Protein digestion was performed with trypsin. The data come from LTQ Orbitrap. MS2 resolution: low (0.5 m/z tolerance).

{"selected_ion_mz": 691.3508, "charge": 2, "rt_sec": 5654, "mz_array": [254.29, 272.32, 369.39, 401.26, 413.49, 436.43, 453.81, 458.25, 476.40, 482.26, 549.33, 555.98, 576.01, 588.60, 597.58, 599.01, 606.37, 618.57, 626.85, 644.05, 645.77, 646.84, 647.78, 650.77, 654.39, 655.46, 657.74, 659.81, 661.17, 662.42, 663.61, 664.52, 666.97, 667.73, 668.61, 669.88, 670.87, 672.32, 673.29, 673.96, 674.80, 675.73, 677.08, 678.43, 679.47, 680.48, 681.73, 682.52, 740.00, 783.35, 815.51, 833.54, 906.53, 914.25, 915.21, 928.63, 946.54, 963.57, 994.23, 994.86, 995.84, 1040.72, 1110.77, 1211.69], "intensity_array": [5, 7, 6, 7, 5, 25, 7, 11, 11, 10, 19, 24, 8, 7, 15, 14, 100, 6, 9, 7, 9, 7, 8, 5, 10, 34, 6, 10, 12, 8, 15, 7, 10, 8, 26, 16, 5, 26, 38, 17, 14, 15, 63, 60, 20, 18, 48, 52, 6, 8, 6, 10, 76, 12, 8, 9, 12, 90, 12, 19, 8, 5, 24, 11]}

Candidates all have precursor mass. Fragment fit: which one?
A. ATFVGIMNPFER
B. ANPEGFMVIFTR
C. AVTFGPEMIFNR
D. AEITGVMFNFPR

C; AVTFGPEMIFNR. A count of matched b and y ions gives 7 for A, 2 for B, 16 for C and 5 for D.

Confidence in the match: secure
Fragment matches:
b3-H2O 254.29
b4-H2O 401.26
y3 436.43
y7++ 453.81
b5-H2O 458.25
b5 476.40
y8++ 482.26
y4 549.33
y9++ 555.98
y10-H2O++ 597.58
y10++ 606.37
y5-H2O 662.42
p-H2O++ 682.52
b8-H2O 815.51
b8 833.54
y7 906.53
b9-H2O 928.63
b9 946.54
y8 963.57
y9 1110.77
y10 1211.69